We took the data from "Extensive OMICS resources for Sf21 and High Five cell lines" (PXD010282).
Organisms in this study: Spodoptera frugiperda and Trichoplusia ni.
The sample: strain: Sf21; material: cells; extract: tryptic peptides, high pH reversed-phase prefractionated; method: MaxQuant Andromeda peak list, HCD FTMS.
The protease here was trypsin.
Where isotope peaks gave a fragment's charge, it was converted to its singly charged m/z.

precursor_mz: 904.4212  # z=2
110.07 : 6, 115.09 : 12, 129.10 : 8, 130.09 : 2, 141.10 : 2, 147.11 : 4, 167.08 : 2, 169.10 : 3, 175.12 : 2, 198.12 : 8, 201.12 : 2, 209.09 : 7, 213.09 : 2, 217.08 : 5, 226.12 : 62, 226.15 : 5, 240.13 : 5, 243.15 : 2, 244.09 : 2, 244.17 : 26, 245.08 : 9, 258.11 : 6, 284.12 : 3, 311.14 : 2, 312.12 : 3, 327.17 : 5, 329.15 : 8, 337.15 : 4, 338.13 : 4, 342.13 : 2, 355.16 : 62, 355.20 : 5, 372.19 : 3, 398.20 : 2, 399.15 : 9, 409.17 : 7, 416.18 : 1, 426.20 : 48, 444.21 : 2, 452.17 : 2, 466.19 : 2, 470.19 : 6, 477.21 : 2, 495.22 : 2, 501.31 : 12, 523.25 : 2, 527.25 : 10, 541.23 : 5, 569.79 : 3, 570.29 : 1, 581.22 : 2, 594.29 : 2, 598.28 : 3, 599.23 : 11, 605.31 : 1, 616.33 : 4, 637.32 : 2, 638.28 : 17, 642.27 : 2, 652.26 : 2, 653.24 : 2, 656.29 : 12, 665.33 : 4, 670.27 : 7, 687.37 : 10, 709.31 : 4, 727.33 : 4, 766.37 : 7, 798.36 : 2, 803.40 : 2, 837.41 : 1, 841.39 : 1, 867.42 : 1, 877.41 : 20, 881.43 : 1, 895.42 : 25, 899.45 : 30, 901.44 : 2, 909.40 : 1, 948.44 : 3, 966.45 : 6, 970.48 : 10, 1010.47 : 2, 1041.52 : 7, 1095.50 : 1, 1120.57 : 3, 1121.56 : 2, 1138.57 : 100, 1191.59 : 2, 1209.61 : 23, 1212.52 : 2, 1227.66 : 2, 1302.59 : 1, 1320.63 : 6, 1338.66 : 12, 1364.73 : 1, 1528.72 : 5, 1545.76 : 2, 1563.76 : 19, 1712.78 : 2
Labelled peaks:
  147.11 y1 +K
  244.17 y2 +P
  501.31 y4 +KE
  616.33 y5 +D
  687.37 y6 +A
  899.45 y8 +PD
  970.48 y9 +A
  1041.52 y10 +A
  1138.57 y11 +P
  569.79 y11^2
  1209.61 y12 +A
  605.31 y12^2
  1338.66 y13 +E
  1563.76 y15 +PQ
  245.08 b2 +DE
  342.13 b3 +P
  470.19 b4 +Q
  599.23 b5 +E
  670.27 b6 +A
  909.40 b9 +PAA
  129.10 y1-H2O
  130.09 y1-NH3
  355.20 y3-H2O
  1120.57 y11-H2O
  1121.56 y11-NH3
  1191.59 y12-H2O
  1545.76 y15-H2O
  581.22 b5-H2O
  652.26 b6-H2O
  653.24 b6-NH3
  709.31 b14-H2O^2
  217.08 a2
  642.27 a6
  895.42 precursor-H2O^2
  141.10 internal AP-CO
  169.10 internal AP
  198.12 internal PQ-CO
  213.09 internal PD
  226.12 internal PQ
  240.13 internal APA
  258.11 internal QE
  284.12 internal APD
  311.14 internal QEA-H2O
  329.15 internal QEA
  337.15 internal EPQ-H2O
  355.16 internal EPQ
  399.15 internal PDAD
  426.20 internal PQEA
  444.21 internal ADKE
  523.25 internal PQEAP
  527.25 internal PDADK
  594.29 internal PQEAPA
  656.29 internal PDADKE
Best match: DEPQEAPAAPDADKEPK
P(correct): 99%
Mods: none
Formula: C76H118N20O31
Precursor neutral mass: 1806.828 Da
Order not shown by the fragments: D1-E2, P10-D11, K14-E15